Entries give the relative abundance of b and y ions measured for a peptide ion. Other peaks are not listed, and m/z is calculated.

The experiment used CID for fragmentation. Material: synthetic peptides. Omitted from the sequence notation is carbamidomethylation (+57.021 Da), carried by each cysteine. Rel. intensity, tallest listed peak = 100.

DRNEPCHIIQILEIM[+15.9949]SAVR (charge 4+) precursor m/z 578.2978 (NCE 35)
MZ 809.904; int 100; annotation b13^2
MZ 688.841; int 56; annotation b11^2
MZ 745.383; int 31; annotation b12^2
MZ 515.221; int 29; annotation b4
MZ 432.257; int 25; annotation y4
MZ 821.419; int 21; annotation y7
MZ 632.299; int 19; annotation b10^2
MZ 346.692; int 17; annotation y6^2
MZ 692.376; int 15; annotation y6
MZ 866.446; int 15; annotation b14^2
MZ 459.563; int 11; annotation b11^3
MZ 712.691; int 9; annotation b18^3
MZ 655.989; int 8; annotation b16^3
MZ 679.668; int 7; annotation b17^3
MZ 274.187; int 5; annotation y2
MZ 345.224; int 5; annotation y3
MZ 421.868; int 5; annotation b10^3
MZ 566.973; int 5; annotation y14^3
MZ 467.755; int 4; annotation y8^2
MZ 732.386; int 4; annotation y18^3
MZ 290.150; int 3; annotation y5^2
MZ 411.213; int 3; annotation y7^2
MZ 511.727; int 3; annotation b8^2
MZ 524.297; int 3; annotation y9^2
MZ 642.338; int 3; annotation y16^3
MZ 680.352; int 3; annotation y17^3
MZ 1018.998; int 3; annotation b17^2
MZ 175.119; int 2; annotation y1
MZ 568.269; int 2; annotation b9^2
MZ 599.323; int 2; annotation y15^3
MZ 644.868; int 2; annotation y11^2
MZ 769.940; int 2; annotation y13^2
MZ 772.304; int 2; annotation b6
MZ 934.503; int 2; annotation y8
MZ 939.964; int 2; annotation b15^2
MZ 1020.024; int 2; annotation y17^2
MZ 513.629; int 1; annotation y13^3
MZ 588.326; int 1; annotation y10^2

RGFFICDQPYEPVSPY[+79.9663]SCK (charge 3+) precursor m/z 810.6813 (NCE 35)
MZ 1017.411; int 100; annotation y8
MZ 707.316; int 96; annotation b11^2
MZ 821.290; int 87; annotation y6
MZ 509.209; int 79; annotation y8^2
MZ 1024.467; int 62; annotation b8
MZ 1413.626; int 52; annotation b11
MZ 703.789; int 51; annotation y11^2
MZ 734.258; int 42; annotation y5
MZ 848.893; int 28; annotation b14^2
MZ 1018.934; int 27; annotation b16^2
MZ 642.795; int 24; annotation b10^2
MZ 755.843; int 20; annotation b12^2
MZ 1284.583; int 18; annotation b10
MZ 621.351; int 14; annotation b5
MZ 367.633; int 12; annotation y5^2
MZ 573.730; int 12; annotation y9^2
MZ 411.149; int 11; annotation y6^2
MZ 905.347; int 11; annotation y14^2
MZ 1142.466; int 9; annotation b18^2
MZ 1406.570; int 9; annotation y11
MZ 781.381; int 8; annotation b6
MZ 896.408; int 8; annotation b7
MZ 1146.454; int 7; annotation y9
MZ 767.818; int 6; annotation y12^2
MZ 920.358; int 6; annotation y7
MZ 512.737; int 5; annotation b8^2
MZ 561.263; int 5; annotation b9^2
MZ 637.205; int 4; annotation y4
MZ 897.419; int 4; annotation b15^2
MZ 508.267; int 3; annotation b4
MZ 655.262; int 3; annotation y10^2
MZ 1035.423; int 3; annotation y16^2
MZ 1121.520; int 3; annotation b9
MZ 1309.517; int 3; annotation y10
MZ 1609.747; int 3; annotation b13
MZ 361.198; int 2; annotation b3
MZ 391.194; int 2; annotation b6^2
MZ 394.175; int 2; annotation y3
MZ 460.683; int 2; annotation y7^2
MZ 825.331; int 2; annotation y13^2
MZ 961.889; int 2; annotation y15^2
MZ 1062.450; int 2; annotation b17^2
MZ 1108.957; int 2; annotation y17^2
MZ 1696.779; int 2; annotation b14
MZ 307.143; int 1; annotation y2
MZ 448.708; int 1; annotation b7^2

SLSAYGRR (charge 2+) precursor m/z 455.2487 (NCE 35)
MZ 175.119; int 100; annotation y1
MZ 355.191; int 90; annotation y6^2
MZ 735.378; int 88; annotation b7
MZ 709.374; int 57; annotation y6
MZ 201.123; int 55; annotation b2
MZ 276.156; int 47; annotation y4^2
MZ 411.733; int 43; annotation y7^2
MZ 551.305; int 42; annotation y4
MZ 288.155; int 30; annotation b3
MZ 311.675; int 30; annotation y5^2
MZ 388.242; int 30; annotation y3
MZ 622.342; int 27; annotation y5
MZ 368.193; int 12; annotation b7^2
MZ 522.256; int 12; annotation b5
MZ 331.220; int 10; annotation y2
MZ 359.193; int 10; annotation b4
MZ 579.277; int 2; annotation b6

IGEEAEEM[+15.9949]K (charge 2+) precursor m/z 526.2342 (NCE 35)
MZ 938.377; int 100; annotation y8
MZ 623.271; int 90; annotation y5
MZ 752.313; int 72; annotation y6
MZ 552.233; int 56; annotation y4
MZ 881.356; int 47; annotation y7
MZ 423.191; int 38; annotation y3
MZ 429.198; int 34; annotation b4
MZ 294.148; int 21; annotation y2
MZ 171.113; int 20; annotation b2
MZ 441.181; int 20; annotation y7^2
MZ 300.155; int 19; annotation b3
MZ 500.235; int 18; annotation b5
MZ 469.692; int 12; annotation y8^2
MZ 312.139; int 10; annotation y5^2
MZ 629.278; int 10; annotation b6
MZ 758.320; int 10; annotation b7
MZ 905.356; int 9; annotation b8
MZ 276.620; int 2; annotation y4^2

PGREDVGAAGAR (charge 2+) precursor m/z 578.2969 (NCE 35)
MZ 601.342; int 100; annotation y7
MZ 555.252; int 91; annotation b5
MZ 502.273; int 33; annotation y6
MZ 981.475; int 22; annotation b11
MZ 845.411; int 18; annotation y9
MZ 501.260; int 17; annotation y10^2
MZ 716.369; int 16; annotation y8
MZ 529.771; int 12; annotation y11^2
MZ 440.225; int 9; annotation b4
MZ 782.379; int 9; annotation b8
MZ 853.416; int 9; annotation b9
MZ 251.640; int 8; annotation y6^2
MZ 654.321; int 8; annotation b6
MZ 910.438; int 7; annotation b10
MZ 175.119; int 6; annotation y1
MZ 445.252; int 6; annotation y5
MZ 711.342; int 6; annotation b7
MZ 311.183; int 5; annotation b3
MZ 374.215; int 5; annotation y4
MZ 455.723; int 5; annotation b10^2
MZ 303.178; int 4; annotation y3
MZ 356.175; int 4; annotation b7^2
MZ 423.209; int 4; annotation y9^2
MZ 327.664; int 3; annotation b6^2
MZ 391.693; int 3; annotation b8^2
MZ 427.212; int 3; annotation b9^2
MZ 301.174; int 2; annotation y7^2

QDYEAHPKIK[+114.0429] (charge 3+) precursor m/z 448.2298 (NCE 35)
MZ 404.245; int 100; annotation y6^2
MZ 607.236; int 38; annotation b5
MZ 468.767; int 22; annotation y7^2
MZ 550.298; int 22; annotation y8^2
MZ 599.388; int 22; annotation y4
MZ 300.197; int 15; annotation y4^2
MZ 372.651; int 11; annotation b6^2
MZ 607.812; int 11; annotation y9^2
MZ 368.727; int 8; annotation y5^2
MZ 536.199; int 6; annotation b4
MZ 421.177; int 3; annotation b7^2
MZ 244.093; int 2; annotation b2
MZ 261.156; int 2; annotation y1
MZ 541.767; int 2; annotation b9^2
MZ 374.240; int 1; annotation y2
MZ 485.225; int 1; annotation b8^2
MZ 502.335; int 1; annotation y3
MZ 744.295; int 1; annotation b6

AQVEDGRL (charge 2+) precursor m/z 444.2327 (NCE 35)
MZ 688.362; int 100; annotation y6
MZ 589.294; int 57; annotation y5
MZ 200.103; int 56; annotation b2
MZ 299.171; int 24; annotation b3
MZ 460.251; int 13; annotation y4
MZ 345.224; int 11; annotation y3
MZ 378.685; int 7; annotation b7^2
MZ 428.214; int 6; annotation b4
MZ 408.714; int 5; annotation y7^2
MZ 543.241; int 4; annotation b5
MZ 288.203; int 3; annotation y2
MZ 756.363; int 3; annotation b7
MZ 600.262; int 2; annotation b6

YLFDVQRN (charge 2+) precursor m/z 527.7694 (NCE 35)
MZ 778.384; int 100; annotation y6
MZ 277.155; int 35; annotation b2
MZ 631.316; int 24; annotation y5
MZ 417.220; int 23; annotation y3
MZ 389.696; int 10; annotation y6^2
MZ 424.223; int 10; annotation b3
MZ 516.289; int 9; annotation y4
MZ 289.162; int 8; annotation y2
MZ 638.318; int 8; annotation b5
MZ 461.743; int 7; annotation b7^2
MZ 922.478; int 7; annotation b7
MZ 446.238; int 5; annotation y7^2
MZ 766.377; int 5; annotation b6
MZ 539.250; int 4; annotation b4
MZ 891.468; int 3; annotation y7

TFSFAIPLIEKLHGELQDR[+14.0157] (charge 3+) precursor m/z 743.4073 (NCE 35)
MZ 990.566; int 100; annotation b9
MZ 781.438; int 87; annotation y13^2
MZ 873.499; int 31; annotation y15^2
MZ 837.981; int 25; annotation y14^2
MZ 947.033; int 25; annotation y16^2
MZ 731.368; int 5; annotation y6
MZ 249.123; int 4; annotation b2
MZ 667.345; int 4; annotation b6
MZ 554.261; int 3; annotation b5
MZ 555.307; int 3; annotation y9^2
MZ 981.511; int 3; annotation y8
MZ 1020.544; int 3; annotation b18^2
MZ 336.155; int 2; annotation b3
MZ 619.828; int 2; annotation y10^2
MZ 676.370; int 2; annotation y11^2
MZ 868.427; int 2; annotation y7
MZ 434.717; int 1; annotation y7^2

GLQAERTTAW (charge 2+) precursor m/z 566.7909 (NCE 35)
MZ 928.485; int 100; annotation b9
MZ 481.738; int 80; annotation y8^2
MZ 857.448; int 39; annotation b8
MZ 205.097; int 35; annotation y1
MZ 464.746; int 25; annotation b9^2
MZ 763.373; int 25; annotation y6
MZ 834.410; int 25; annotation y7
MZ 276.134; int 24; annotation y2
MZ 538.280; int 17; annotation y9^2
MZ 634.331; int 14; annotation y5
MZ 655.352; int 13; annotation b6
MZ 756.400; int 13; annotation b7
MZ 370.208; int 10; annotation b4
MZ 478.230; int 10; annotation y4
MZ 299.171; int 8; annotation b3
MZ 499.251; int 8; annotation b5
MZ 417.709; int 6; annotation y7^2
MZ 377.182; int 4; annotation y3
MZ 429.227; int 4; annotation b8^2
MZ 962.469; int 4; annotation y8
MZ 171.113; int 3; annotation b2
MZ 378.704; int 3; annotation b7^2

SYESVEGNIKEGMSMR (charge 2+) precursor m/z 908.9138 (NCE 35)
MZ 1122.539; int 100; annotation y10
MZ 838.391; int 71; annotation y7
MZ 1251.582; int 67; annotation y11
MZ 719.345; int 57; annotation y13^2
MZ 710.296; int 54; annotation y6
MZ 581.253; int 37; annotation y5
MZ 783.866; int 30; annotation y14^2
MZ 951.475; int 28; annotation y8
MZ 1236.574; int 23; annotation b11
MZ 979.437; int 20; annotation b9
MZ 1065.518; int 15; annotation y9
MZ 1437.682; int 15; annotation y13
MZ 865.398; int 14; annotation y15^2
MZ 393.191; int 13; annotation y3
MZ 866.353; int 13; annotation b8
MZ 675.829; int 11; annotation y12^2
MZ 1350.650; int 11; annotation y12
MZ 561.773; int 9; annotation y10^2
MZ 524.232; int 8; annotation y4
MZ 626.295; int 8; annotation y11^2
MZ 1424.636; int 8; annotation b13
MZ 467.177; int 6; annotation b4
MZ 821.858; int 6; annotation b15^2
MZ 380.145; int 5; annotation b3
MZ 752.310; int 5; annotation b7
MZ 554.269; int 3; annotation b10^2
MZ 1107.532; int 3; annotation b10
MZ 1566.725; int 3; annotation y14
MZ 1642.709; int 3; annotation b15
MZ 533.263; int 2; annotation y9^2
MZ 695.288; int 2; annotation b6
MZ 476.241; int 1; annotation y8^2
MZ 566.246; int 1; annotation b5
MZ 647.302; int 1; annotation b12^2
MZ 756.338; int 1; annotation b14^2

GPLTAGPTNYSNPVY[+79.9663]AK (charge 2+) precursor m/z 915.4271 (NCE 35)
MZ 1390.604; int 100; annotation y12
MZ 657.301; int 92; annotation y5
MZ 1333.582; int 63; annotation y11
MZ 858.376; int 40; annotation y7
MZ 781.848; int 37; annotation y14^2
MZ 1173.553; int 36; annotation b12
MZ 1461.641; int 36; annotation y13
MZ 1021.439; int 27; annotation y8
MZ 771.344; int 26; annotation y6
MZ 461.180; int 25; annotation y3
MZ 695.372; int 19; annotation b8
MZ 1369.675; int 17; annotation b14
MZ 440.250; int 15; annotation b5
MZ 1612.704; int 13; annotation b15
MZ 1135.482; int 12; annotation y9
MZ 731.324; int 11; annotation y13^2
MZ 886.916; int 10; annotation y16^2
MZ 1236.530; int 9; annotation y10
MZ 667.295; int 8; annotation y11^2
MZ 1059.510; int 8; annotation b11
MZ 497.272; int 7; annotation b6
MZ 809.415; int 7; annotation b9
MZ 838.390; int 7; annotation y15^2
MZ 511.223; int 6; annotation y8^2
MZ 1562.689; int 6; annotation y14
MZ 1683.741; int 6; annotation b16
MZ 369.213; int 5; annotation b4
MZ 560.248; int 5; annotation y4
MZ 972.479; int 5; annotation b10
MZ 1675.773; int 3; annotation y15
MZ 618.768; int 2; annotation y10^2
MZ 1270.606; int 2; annotation b13